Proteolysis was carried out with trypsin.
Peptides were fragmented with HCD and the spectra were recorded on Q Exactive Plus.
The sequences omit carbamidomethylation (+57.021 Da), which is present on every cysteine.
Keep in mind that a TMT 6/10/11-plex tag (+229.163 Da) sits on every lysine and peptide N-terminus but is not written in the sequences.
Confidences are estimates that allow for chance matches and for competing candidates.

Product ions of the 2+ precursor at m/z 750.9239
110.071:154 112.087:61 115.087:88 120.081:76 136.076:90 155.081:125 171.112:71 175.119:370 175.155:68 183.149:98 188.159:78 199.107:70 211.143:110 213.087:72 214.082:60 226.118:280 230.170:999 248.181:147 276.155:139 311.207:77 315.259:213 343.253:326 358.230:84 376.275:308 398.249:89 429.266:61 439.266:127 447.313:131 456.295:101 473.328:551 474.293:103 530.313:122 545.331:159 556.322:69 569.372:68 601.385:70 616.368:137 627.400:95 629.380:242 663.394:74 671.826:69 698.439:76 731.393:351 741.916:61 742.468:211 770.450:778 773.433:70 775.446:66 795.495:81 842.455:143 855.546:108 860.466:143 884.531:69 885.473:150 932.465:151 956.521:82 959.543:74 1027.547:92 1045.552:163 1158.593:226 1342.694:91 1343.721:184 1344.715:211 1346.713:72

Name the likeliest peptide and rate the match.
IMAAN[Deamidated]SNLPLAR
Probability: 99%
Could also be: n/a

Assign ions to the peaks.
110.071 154 none
112.087 61 imm(R-17)
115.087 88 none
120.081 76 none
136.076 90 none
155.081 125 none
171.112 71 none
175.119 370 y1
175.155 68 none
183.149 98 none
188.159 78 none
199.107 70 none
211.143 110 none
213.087 72 none
214.082 60 none
226.118 280 none
230.170 999 cleaved tag
248.181 147 none
276.155 139 none
311.207 77 none
315.259 213 a1
343.253 326 b1
358.230 84 none
376.275 308 none
398.249 89 none
429.266 61 none
439.266 127 y4-17
447.313 131 none
456.295 101 y4
473.328 551 none
474.293 103 b2
530.313 122 none
545.331 159 b3
556.322 69 none
569.372 68 y5
601.385 70 none
616.368 137 b4
627.400 95 none
629.380 242 none
663.394 74 none
671.826 69 none
698.439 76 none
731.393 351 b5
741.916 61 precursor-18^2
742.468 211 none
770.450 778 y7
773.433 70 none
775.446 66 none
795.495 81 none
842.455 143 none
855.546 108 none
860.466 143 none
884.531 69 none
885.473 150 y8
932.465 151 b7
956.521 82 y9
959.543 74 none
1027.547 92 y10
1045.552 163 b8
1158.593 226 y11
1342.694 91 none
1343.721 184 none
1344.715 211 none
1346.713 72 none

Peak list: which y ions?
y1, y4, y5, y7, y8, y9, y10 and y11.